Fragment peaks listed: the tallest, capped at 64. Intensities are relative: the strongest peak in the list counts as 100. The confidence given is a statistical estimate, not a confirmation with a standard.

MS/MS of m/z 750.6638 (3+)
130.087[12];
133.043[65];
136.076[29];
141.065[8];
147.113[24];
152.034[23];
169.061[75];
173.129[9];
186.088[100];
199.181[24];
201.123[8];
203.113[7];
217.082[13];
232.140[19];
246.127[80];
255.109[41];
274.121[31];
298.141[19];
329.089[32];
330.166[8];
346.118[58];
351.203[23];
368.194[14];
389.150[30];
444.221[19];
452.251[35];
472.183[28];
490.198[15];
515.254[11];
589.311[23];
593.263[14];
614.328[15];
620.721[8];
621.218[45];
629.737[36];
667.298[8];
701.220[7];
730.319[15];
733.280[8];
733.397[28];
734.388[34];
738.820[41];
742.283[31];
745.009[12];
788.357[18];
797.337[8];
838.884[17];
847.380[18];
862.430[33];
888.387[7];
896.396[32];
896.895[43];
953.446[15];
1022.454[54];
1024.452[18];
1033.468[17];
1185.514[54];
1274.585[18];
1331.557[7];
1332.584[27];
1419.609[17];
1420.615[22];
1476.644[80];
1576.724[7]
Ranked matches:
  GQC[Carbamidomethyl]IDTVGSFYC[Carbamidomethyl]LC[Carbamidomethyl]HTGFK, probability 99%
Elemental formula: C97H144N26O30S3
Theoretical neutral mass: 2248.9704 Da
Mass error: -0.4 ppm
Matched intensity: 67%
Backbone bonds with an ion: 15 of 18
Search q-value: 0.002
Protein match: Fibrillin-1 (FBN1, P35555)
Residues: 1863-1881
Precursor neutral mass: 2248.970 Da
Stretches of unproven order: G1-Q2, L13-C14, G17-F18
Explained peaks: {"b2": 186.088, "y12": 1476.644, "internal C[Carbamidomethyl]I-CO": 246.127, "b2-NH3": 169.061, "C(cam) immonium": 133.043, "b3": 346.118, "y8": 1022.454, "y9": 1185.514, "y15++ M+1": 896.895, "y12++": 738.820, "y4": 452.251, "y7": 862.430, "b3-NH3": 329.089, "y15++": 896.396, "internal C[Carbamidomethyl]I": 274.121, "internal C[Carbamidomethyl]ID": 389.150, "Y immonium": 136.076, "y10": 1332.584, "y1": 147.113, "y3": 351.203, "y5": 589.311, "y11 M+1": 1420.615, "y13++": 788.357, "y14++": 838.884, "y11": 1419.609, "y12-NH3++": 730.319, "internal C[Carbamidomethyl]IDT": 490.198, "y9++": 593.263, "internal DT": 217.082, "y1-NH3": 130.087, "internal TV-CO": 173.129, "internal TV": 201.123, "internal IDT": 330.166}

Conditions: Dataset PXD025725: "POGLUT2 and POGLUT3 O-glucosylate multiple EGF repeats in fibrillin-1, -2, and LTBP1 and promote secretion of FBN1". The sample material stems from Homo sapiens. Conditions of this sample: strain: HEK293T; material: recombinant protein purified from conditioned medium; genotype: wild type; protein: FBN1 C-terminal fragment. Cleaved with trypsin. The fragmentation method was HCD, and the measurements were made on Q Exactive.